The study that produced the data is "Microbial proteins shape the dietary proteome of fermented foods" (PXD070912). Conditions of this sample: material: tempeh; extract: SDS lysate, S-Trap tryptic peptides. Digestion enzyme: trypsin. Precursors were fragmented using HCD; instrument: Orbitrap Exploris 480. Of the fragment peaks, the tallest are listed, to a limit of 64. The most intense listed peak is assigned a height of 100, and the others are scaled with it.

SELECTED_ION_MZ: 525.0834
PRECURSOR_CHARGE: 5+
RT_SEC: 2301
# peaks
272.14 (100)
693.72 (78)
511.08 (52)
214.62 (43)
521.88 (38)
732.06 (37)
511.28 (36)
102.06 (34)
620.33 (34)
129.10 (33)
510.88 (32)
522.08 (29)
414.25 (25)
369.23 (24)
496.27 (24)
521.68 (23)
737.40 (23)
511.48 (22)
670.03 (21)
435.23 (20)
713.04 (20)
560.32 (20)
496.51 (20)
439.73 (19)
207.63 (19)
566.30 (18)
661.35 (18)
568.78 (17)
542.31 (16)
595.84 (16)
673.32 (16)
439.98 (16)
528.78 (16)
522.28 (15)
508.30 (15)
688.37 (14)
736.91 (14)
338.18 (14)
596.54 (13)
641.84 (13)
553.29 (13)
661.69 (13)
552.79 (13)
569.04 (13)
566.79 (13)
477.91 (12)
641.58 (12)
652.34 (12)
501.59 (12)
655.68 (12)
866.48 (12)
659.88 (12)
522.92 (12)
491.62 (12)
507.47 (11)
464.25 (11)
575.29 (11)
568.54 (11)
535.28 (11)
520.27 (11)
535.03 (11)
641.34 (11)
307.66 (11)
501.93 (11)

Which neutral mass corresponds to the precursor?
2620.381 Da, calculated as (m/z − 1.00728) × 5.

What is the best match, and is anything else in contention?
1) RRDDAPRPGQPGQAPRPAGVGAPARA: secure, 99%

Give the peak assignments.
414.25 → y4
207.63 → y4^2
542.31 → y6 +GA
866.48 → y10
560.32 → y12^2 +PR
595.84 → y13^2 +A
659.88 → y14^2 +Q
688.37 → y15^2 +G
736.91 → y16^2 +P
491.62 → y16^3
553.29 → y18^3 +GQ
670.03 → y21^3 +PRP
693.72 → y22^3 +A
732.06 → y23^3 +D
214.62 → b3^2 +RRD
272.14 → b4^2 +D
307.66 → b5^2 +A
511.28 → b9^2
575.29 → b10^2 +Q
652.34 → b12^2 +PG
435.23 → b12^3
477.91 → b13^3 +Q
501.59 → b14^3 +A
713.04 → b21^3
566.79 → b10-NH3^2
521.68 → parent-NH3^5
521.88 → parent-NH3^5+i
522.08 → parent-NH3^5+2i
522.28 → parent-NH3^5+3i

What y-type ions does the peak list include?
y4, y6, y10, y12, y13, y14, y15, y16, y18, y21, y22 and y23.